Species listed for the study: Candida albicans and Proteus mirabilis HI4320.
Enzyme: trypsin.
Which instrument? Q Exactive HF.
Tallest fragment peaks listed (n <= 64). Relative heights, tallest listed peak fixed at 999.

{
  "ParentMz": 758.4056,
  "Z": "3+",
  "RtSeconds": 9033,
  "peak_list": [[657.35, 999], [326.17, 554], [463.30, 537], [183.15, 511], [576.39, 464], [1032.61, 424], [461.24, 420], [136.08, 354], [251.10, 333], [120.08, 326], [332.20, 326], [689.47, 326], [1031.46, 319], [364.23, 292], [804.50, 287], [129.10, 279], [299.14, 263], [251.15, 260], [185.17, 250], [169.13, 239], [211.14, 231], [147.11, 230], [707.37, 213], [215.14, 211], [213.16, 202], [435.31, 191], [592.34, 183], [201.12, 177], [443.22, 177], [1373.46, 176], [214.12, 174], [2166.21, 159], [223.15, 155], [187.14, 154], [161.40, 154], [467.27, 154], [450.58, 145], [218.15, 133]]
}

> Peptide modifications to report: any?
No, nothing to report.

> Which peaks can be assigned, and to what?
  147.11 y1
  218.15 y2
  332.20 y3
  461.24 y4
  657.35 y6
  1031.46 y10
  213.16 b2
  463.30 b4
  576.39 b5
  689.47 b6
  804.50 b7
  1032.61 b9
  129.10 y1-18
  201.12 y2-17
  443.22 y4-18
  185.17 a2
  435.31 a4
  183.15 int PI-28
  211.14 int PI
  223.15 int LH-28
  251.15 int LH
  326.17 int IDP
  364.23 int LLH

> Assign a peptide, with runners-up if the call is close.
VLLHLIDIDPIDGSDPVENAK, very strong